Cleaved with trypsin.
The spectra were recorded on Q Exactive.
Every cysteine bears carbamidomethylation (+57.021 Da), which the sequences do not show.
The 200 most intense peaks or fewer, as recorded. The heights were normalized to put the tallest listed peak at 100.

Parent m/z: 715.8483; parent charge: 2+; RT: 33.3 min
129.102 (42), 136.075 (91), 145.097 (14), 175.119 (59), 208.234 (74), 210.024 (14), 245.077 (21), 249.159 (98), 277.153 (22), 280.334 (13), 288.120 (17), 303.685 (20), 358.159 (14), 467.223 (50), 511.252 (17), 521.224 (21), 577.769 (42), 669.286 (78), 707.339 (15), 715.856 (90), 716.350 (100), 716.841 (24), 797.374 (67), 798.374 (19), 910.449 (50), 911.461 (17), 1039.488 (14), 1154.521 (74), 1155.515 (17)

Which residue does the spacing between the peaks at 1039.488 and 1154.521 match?
The spacing of 115.033 matches aspartate (D), whose residue mass is 115.027.

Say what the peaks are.
175.119 -> y_1 +R; 467.223 -> y_3 +YE; 669.286 -> y_5 +SD; 797.374 -> y_6 +K; 910.449 -> y_7 +L; 1039.488 -> y_8 +E; 1154.521 -> y_9 +D; 577.769 -> y_9^2+; 277.153 -> b_2 +YL; 521.224 -> b_4 +DE; 511.252 -> y_8-18^2+; 249.159 -> a_2; 707.339 -> precursor-17^2+; 245.077 -> internal DE; 358.159 -> internal LDE; 136.075 -> immonium Y; 798.374 -> y_6 iso1; 1155.515 -> y_9 iso1

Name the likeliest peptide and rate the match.
YLDELKSDYER - 0.99

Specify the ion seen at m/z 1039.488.
m/z 1039.488 is assigned as y_8, that is, the last 8 residues (ELKSDYER), charge 1+.

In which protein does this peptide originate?
Methionine synthase (metH_2, A0AAE8T4S8, Burkholderia cepacia), residues 557 to 567 (other genes whose proteins hold it: 20).

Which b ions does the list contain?
b2 and b4.